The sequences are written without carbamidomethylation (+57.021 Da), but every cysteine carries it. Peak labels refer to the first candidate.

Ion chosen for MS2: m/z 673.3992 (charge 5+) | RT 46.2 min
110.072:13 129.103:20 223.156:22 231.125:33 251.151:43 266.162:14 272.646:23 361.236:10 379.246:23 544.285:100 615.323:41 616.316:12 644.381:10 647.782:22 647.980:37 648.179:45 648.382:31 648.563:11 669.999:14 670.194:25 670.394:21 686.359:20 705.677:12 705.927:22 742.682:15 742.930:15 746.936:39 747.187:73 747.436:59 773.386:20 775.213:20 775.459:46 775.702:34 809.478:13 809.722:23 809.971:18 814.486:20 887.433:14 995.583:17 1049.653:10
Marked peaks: 544.29 -> y5, 272.65 -> y5^2, 615.32 -> y6 +A, 686.36 -> y7 +A, 773.39 -> y8 +S, 887.43 -> y9 +N, 995.58 -> y27^3, 647.78 -> y29^5 +HL, 266.16 -> b2 +KH, 379.25 -> b3 +L, 361.24 -> b3-H2O, 670.00 -> precursor-NH3^5, 110.07 -> immonium H, 647.98 -> y29^5 13C, 648.18 -> y29^5 13C2, 648.38 -> y29^5 13C3, 670.19 -> precursor-NH3^5 13C, 670.39 -> precursor-NH3^5 13C2
First choice: KHLPASYLYRVVLLRLKLSPKNSAAPSGQR
Est. probability: 60%
Precursor neutral mass: 3361.960 Da

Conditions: The sample originates from Homo sapiens. Enzymatic digestion was performed using trypsin. Fragmentation by HCD.